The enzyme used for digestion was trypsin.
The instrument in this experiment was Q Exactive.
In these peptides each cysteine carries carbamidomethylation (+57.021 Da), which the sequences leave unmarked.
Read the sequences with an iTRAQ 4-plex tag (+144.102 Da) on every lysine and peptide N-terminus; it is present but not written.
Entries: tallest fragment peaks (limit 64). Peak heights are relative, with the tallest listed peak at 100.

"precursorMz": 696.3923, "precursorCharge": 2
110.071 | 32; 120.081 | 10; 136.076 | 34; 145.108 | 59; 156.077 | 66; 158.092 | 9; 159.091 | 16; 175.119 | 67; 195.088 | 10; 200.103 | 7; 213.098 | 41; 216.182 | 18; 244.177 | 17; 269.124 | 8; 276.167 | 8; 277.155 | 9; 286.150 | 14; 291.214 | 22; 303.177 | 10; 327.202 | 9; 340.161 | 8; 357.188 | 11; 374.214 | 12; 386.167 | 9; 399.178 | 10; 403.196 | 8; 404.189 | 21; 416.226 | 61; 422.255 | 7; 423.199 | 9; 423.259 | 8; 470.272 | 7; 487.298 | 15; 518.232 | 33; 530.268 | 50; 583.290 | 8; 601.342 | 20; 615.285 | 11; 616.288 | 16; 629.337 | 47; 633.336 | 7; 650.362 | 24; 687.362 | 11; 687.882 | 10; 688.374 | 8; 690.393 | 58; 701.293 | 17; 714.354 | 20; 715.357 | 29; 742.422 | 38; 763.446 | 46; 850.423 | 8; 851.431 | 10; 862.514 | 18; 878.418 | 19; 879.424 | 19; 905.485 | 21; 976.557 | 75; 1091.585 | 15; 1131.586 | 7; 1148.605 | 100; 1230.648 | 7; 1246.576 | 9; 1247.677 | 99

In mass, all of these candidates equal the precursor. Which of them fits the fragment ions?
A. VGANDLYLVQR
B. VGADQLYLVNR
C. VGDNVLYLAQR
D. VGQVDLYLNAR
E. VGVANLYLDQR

Candidate C.

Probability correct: 0.99
Annotated peaks:
y10	1148.605
y8	976.557
y1	175.119
b3	416.226
intact tag	145.108
b4	530.268
b5	629.337
y6	763.446
b6	742.422
imm(Y)	136.076
y5	650.362
b7	905.485
a5	601.342
a1	216.182
y7	862.514
b1	244.177
y9	1091.585
y4	487.298
y2-NH3	286.150
y3	374.214
y3-NH3	357.188
parent-NH3++	687.882
y2	303.177
int(LY)	277.155
int(GDNV)	386.167
int(NVL)	327.202
y1-NH3	158.092
y5-NH3	633.336
y10-NH3	1131.586
y4-NH3	470.272
int(AQ)	200.103